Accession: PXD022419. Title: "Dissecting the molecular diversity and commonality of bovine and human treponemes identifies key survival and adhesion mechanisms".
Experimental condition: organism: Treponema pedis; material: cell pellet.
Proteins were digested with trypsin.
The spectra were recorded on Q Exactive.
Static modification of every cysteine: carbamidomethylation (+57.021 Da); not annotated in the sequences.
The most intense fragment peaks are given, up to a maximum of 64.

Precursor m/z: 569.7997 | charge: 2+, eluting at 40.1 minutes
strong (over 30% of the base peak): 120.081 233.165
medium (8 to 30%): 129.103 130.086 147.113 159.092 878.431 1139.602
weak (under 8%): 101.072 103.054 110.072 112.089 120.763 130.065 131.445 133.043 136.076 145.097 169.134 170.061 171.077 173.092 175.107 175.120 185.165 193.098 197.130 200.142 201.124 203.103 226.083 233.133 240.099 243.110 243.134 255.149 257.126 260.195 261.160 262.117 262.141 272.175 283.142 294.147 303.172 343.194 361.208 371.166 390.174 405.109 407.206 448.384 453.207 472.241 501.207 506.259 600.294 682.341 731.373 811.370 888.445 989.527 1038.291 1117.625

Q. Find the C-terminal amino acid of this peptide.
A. Lysine, written K.

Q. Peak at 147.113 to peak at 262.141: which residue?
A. The peaks are 115.028 apart, matching aspartate (D) with residue mass 115.027.

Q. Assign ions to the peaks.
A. 147.113 (y1), 262.141 (y2), 361.208 (y3), 731.373 (y6), 878.431 (y7), 261.160 (b2), 129.103 (y1-H2O), 130.086 (y1-NH3), 343.194 (y3-H2O), 472.241 (y4-NH3), 600.294 (y5-NH3), 233.165 (a2), 243.110 (internal NQ), 257.126 (internal QQ), 371.166 (internal NQQ), 101.072 (immonium Q), 120.081 (immonium F)

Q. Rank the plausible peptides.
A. FIFNQQVDK (0.98)

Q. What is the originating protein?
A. DNA-directed RNA polymerase subunit beta' (rpoC, S5ZS96, Treponema pedis), residues 1283 to 1291.

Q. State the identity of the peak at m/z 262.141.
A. Ion: y2. m/z: 262.141. Corresponds to the last 2 residues (DK), charge 1+.

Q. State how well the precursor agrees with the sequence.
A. The error is +2.6 ppm relative to the theoretical m/z of 569.7982.